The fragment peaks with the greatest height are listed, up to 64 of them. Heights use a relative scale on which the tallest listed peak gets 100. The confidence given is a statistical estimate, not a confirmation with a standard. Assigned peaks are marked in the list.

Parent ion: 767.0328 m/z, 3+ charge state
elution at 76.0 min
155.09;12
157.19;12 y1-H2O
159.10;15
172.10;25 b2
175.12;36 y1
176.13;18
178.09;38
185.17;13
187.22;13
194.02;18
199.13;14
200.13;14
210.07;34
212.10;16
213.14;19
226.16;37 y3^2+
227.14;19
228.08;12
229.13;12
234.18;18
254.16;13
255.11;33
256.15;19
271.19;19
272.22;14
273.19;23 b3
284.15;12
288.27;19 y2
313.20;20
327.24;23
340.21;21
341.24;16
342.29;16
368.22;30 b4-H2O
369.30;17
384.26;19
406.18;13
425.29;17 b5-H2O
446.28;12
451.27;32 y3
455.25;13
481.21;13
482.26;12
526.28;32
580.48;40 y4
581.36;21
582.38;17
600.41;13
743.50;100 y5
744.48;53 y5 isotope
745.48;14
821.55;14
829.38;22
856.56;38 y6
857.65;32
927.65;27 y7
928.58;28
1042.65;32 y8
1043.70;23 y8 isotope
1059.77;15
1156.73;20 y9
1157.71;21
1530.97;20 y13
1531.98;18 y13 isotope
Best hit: (+57.02)-GGTLGTPQTGSENDALYEYLR
Match confidence: medium
Precursor neutral mass: 2298.077 Da

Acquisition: Digestion: trypsin. Fragmentation | HCD. Fragment tolerance: 0.5 m/z.